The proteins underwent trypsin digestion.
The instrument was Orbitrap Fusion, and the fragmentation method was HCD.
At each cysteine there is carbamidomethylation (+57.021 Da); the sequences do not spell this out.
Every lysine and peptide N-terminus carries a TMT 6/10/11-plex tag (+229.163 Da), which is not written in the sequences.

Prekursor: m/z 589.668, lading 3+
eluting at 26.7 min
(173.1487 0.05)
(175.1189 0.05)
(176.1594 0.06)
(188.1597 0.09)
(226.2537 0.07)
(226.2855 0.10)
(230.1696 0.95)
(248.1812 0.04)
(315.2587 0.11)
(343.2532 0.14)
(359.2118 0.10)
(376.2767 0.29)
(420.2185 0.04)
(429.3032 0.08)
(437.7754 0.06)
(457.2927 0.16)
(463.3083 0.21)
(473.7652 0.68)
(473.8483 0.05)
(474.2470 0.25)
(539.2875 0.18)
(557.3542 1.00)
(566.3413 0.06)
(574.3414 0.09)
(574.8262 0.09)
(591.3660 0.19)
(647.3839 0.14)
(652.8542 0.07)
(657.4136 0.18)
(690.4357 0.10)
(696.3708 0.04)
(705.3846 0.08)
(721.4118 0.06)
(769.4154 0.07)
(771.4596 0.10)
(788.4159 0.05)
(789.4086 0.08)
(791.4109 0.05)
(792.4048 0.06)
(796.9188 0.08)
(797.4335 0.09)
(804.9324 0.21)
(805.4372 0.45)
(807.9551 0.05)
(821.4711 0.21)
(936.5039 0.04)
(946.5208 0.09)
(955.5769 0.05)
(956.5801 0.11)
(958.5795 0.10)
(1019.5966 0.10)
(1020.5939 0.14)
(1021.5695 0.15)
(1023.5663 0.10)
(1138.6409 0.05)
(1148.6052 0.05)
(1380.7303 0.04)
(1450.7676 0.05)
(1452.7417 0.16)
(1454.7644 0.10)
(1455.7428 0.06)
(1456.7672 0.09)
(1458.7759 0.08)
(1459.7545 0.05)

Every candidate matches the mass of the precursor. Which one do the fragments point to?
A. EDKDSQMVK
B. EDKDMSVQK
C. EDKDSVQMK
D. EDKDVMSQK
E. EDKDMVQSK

The answer is E. Tally of matched b and y ions: 9 for A, 11 for B, 9 for C, 10 for D and 14 for E.

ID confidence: 0.99
Fragment assignments: 230.1696: intact tag | 359.2118: b1 | 376.2767: y1 | 463.3083: y2 | 473.7652: b4++ | 474.2470: b2 | 539.2875: b5++ | 574.3414: y3-NH3 | 591.3660: y3 | 647.3839: y7++ | 652.8542: b7++ | 690.4357: y4 | 696.3708: b8++ | 821.4711: y5 | 936.5039: y6 | 946.5208: b4